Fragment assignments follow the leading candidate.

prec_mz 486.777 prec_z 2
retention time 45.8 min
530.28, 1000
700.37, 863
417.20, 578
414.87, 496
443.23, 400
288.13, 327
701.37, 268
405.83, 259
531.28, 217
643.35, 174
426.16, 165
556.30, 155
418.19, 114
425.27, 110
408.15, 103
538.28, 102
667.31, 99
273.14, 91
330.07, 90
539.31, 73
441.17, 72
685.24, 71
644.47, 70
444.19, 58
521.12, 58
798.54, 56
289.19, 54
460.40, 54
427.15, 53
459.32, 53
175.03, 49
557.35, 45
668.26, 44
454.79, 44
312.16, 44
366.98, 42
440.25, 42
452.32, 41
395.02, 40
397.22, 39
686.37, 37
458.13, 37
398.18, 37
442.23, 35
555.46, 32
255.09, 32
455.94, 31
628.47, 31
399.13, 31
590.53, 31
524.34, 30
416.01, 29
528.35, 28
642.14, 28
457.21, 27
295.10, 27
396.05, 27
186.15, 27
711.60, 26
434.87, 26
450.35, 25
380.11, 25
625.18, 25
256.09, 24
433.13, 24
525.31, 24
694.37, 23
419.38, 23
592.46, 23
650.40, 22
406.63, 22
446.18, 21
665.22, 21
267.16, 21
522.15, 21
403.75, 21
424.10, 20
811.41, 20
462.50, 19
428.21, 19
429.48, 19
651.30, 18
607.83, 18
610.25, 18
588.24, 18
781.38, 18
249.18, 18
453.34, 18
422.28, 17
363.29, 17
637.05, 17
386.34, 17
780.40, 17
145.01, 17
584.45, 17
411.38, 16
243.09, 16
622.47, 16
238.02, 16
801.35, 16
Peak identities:
ion	m/z
y1	175.03
y2	288.13
y3	417.20
y4	530.28
y5	643.35
y6	700.37
y7++	414.87
b3	273.14
b4	330.07
b6	556.30
b7	685.24
y7-NH3	811.41
y7-H2O++	405.83
b3-H2O	255.09
b4-H2O	312.16
b5-H2O	425.27
b5-NH3	426.16
b6-H2O	538.28
b7-H2O	667.31
b5 or y8++	443.23
y3 13C	418.19
b5-NH3 13C	427.15
y4 13C	531.28
b6 13C	557.35
y5 13C	644.47
b7 13C	686.37
y6 13C	701.37
Proposed sequence: SGQGLLELR 0.99
Elemental formula: C41H73N13O14
Cleavages seen: 7 of 8
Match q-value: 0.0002
Protein match: Prohibitin (TCDM_03905, V5DJ73)
Position in protein: 228-236

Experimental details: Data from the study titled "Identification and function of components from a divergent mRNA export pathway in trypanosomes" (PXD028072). Sample: Trypanosoma cruzi Dm28c. Sample conditions: strain: Dm28c; genotype: wild type. Cleavage enzyme: trypsin. For these measurements the instrument was LTQ Orbitrap XL ETD. Expect fragment mass errors of up to 0.5 m/z.